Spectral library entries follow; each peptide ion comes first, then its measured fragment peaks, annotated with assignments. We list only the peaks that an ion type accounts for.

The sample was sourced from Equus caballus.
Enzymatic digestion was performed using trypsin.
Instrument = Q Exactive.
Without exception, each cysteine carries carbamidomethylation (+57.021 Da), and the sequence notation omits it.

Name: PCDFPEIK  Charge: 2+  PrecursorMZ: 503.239
	102.055 88 E immonium
	120.081 285 F immonium
	129.102 993 y1-18
	130.086 838 y1-17
	133.043 259 C(cam) immonium
	147.113 999 y1
	199.107 179 internal-PE-28
	217.133 52 internal-FP-28
	227.102 903 internal-PE
	230.095 461 a2
	235.107 47 internal-DF-28
	242.186 113 y2-18
	245.128 93 internal-FP
	258.090 341 b2
	260.196 724 y2
	263.102 37 internal-DF
	276.064 452 internal-CD
	340.186 303 internal-PEI
	360.155 37 internal-DFP
	371.228 88 y3-18
	373.117 837 b3
	374.171 172 internal-FPE
	389.238 53 y3
	423.132 317 internal-CDF
	486.291 634 y4
	489.196 73 internal-DFPE
	492.190 332 a4
	520.185 617 b4
	617.238 71 b5
	633.359 213 y5
	718.284 44 a6
	746.281 94 b6
	748.383 60 y6
	908.417 180 y7
Match confidence: 99%

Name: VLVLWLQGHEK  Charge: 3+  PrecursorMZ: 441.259
	101.071 66 Q immonium
	102.055 32 E immonium
	110.071 199 H immonium
	129.102 212 y1-18
	130.086 68 y1-17
	147.113 84 y1
	159.091 588 W immonium
	167.092 49 internal-GH-28
	185.164 999 a2
	195.087 98 internal-GH
	213.159 500 b2
	242.149 35 internal-LQ
	258.144 82 y2-18
	267.108 72 internal-HE
	272.175 179 internal-LW-28
	276.155 51 y2
	300.170 137 internal-LW
	306.118 71 internal-GHE-18
	312.228 49 b3
	323.146 45 internal-QGH
	324.130 75 internal-GHE
	408.236 36 y10^3
	413.214 82 y3
	436.229 35 internal-LQGH
	449.231 32 y7^2
	452.189 30 internal-QGHE
	470.235 183 y4
	580.281 57 y5-18
	581.266 121 y5-17
	598.293 110 y5
	711.376 248 y6
	897.455 172 y7
	1010.541 52 y8
Match confidence: 99%